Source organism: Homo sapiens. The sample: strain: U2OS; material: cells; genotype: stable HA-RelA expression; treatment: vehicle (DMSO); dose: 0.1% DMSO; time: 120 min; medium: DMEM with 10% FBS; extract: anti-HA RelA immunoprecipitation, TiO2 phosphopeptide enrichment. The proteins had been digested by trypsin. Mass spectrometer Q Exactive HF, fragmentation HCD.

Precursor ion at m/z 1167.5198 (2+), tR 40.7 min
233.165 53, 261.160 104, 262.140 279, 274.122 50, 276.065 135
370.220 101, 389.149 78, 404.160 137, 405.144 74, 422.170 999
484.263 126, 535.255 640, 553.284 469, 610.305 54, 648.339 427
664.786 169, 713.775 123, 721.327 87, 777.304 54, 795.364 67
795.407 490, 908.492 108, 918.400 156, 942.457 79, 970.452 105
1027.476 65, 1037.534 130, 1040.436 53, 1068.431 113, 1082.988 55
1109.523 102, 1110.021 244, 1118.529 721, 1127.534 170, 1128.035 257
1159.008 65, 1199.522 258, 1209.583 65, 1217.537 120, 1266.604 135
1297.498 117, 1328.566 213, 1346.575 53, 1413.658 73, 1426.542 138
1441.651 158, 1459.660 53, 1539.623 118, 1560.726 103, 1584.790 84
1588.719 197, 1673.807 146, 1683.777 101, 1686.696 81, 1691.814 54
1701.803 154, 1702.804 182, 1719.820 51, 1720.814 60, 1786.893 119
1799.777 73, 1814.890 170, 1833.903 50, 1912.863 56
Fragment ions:
| m/z | ion |
|---|---|
| 262.140 | y2 +DK |
| 422.170 | y3 +C[Carbamidomethyl] |
| 535.255 | y4 +L |
| 648.339 | y5 +L |
| 795.407 | y6 +F |
| 908.492 | y7 +I |
| 1037.534 | y8 +E |
| 1209.583 | y10 +GD |
| 1266.604 | y11 +G |
| 1683.777 | y15 |
| 370.220 | b3 +VNR |
| 484.263 | b4 +N |
| 1068.431 | b9 |
| 1297.498 | b12 +GGD |
| 1426.542 | b13 +E |
| 713.775 | b13²⁺ |
| 1539.623 | b14 +I |
| 1686.696 | b15 +F |
| 1799.777 | b16 +L |
| 1912.863 | b17 +L |
| 404.160 | y3-H2O |
| 405.144 | y3-NH3 |
| 553.284 | b5-H3PO4 |
| 610.305 | b6-H3PO4 |
| 777.304 | b7-H2O |
| 970.452 | b9-H3PO4 |
| 1027.476 | b10-H3PO4 |
| 1199.522 | b12-H3PO4 |
| 1328.566 | b13-H3PO4 |
| 664.786 | b13-H3PO4²⁺ |
| 1441.651 | b14-H3PO4 |
| 721.327 | b14-H3PO4²⁺ |
| 1588.719 | b15-H3PO4 |
| 1701.803 | b16-H3PO4 |
| 1814.890 | b17-H3PO4 |
| 1040.436 | a9 |
| 1118.529 | prec-H3PO4²⁺ |
| 1159.008 | prec-NH3²⁺ |
| 233.165 | internal IF-CO |
| 261.160 | internal IF |
| 274.122 | internal C[Carbamidomethyl]L |
| 276.065 | internal C[Carbamidomethyl]D |
| 389.149 | internal LC[Carbamidomethyl]D |
| 1702.804 | b16-H3PO4 13C |
Top hit: VNRNS[Phospho]GSC[Carbamidomethyl]LGGDEIFLLC[Carbamidomethyl]DK, 99%
Modifications: phosphorylation on S5, carbamidomethylation on C8 and carbamidomethylation on C18 | Calculated monoisotopic mass: 2333.0181 Da | Mass error: +3.0 ppm | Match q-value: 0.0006 | Source protein: Transcription factor p65 (RELA, Q04206) | Taxon: Homo sapiens | Order not shown by the fragments: V1-R3, G6-L9, G11-D12, D19-K20